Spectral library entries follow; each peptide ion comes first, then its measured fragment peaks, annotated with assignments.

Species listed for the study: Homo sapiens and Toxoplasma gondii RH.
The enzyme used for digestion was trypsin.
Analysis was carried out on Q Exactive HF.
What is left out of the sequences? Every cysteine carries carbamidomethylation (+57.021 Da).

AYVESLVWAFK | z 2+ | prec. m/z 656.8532
927.600 100
814.516 50
701.432 36
979.525 31 <y8>
850.483 26 <y7>
1083.689 24
551.299 20 <y4>
1078.597 20 <y9>
207.113 13 <a2>
588.348 12
650.369 10 <y5>
235.108 9 <b2>
287.100 9
230.078 8
961.510 6 <y8-H2O>
1026.676 6
136.076 6 <Y immonium>
365.220 6 <y3>
686.350 5
294.182 4 <y2>
386.168 4
763.447 4 <y6>
910.575 4
358.171 3
617.048 3
668.341 3
429.236 3 <internal-VESL>
460.288 3
557.308 3
785.409 2
201.124 2
617.377 2
411.225 2
571.323 2
767.412 2
229.119 2
615.318 2
334.177 2 <b3>
175.120 2
312.155 1 <internal-ESL-H2O>
454.232 1
120.081 1 <F immonium>
340.161 1
597.303 1
486.269 1 <internal-SLVW>
499.251 1
235.144 1
276.168 1
258.124 1
286.155 1
330.167 1 <internal-ESL>
584.339 1
129.103 1 <y1-H2O>
147.113 1 <y1>
316.152 1 <internal-VES>
504.267 1
Est. probability: 0.99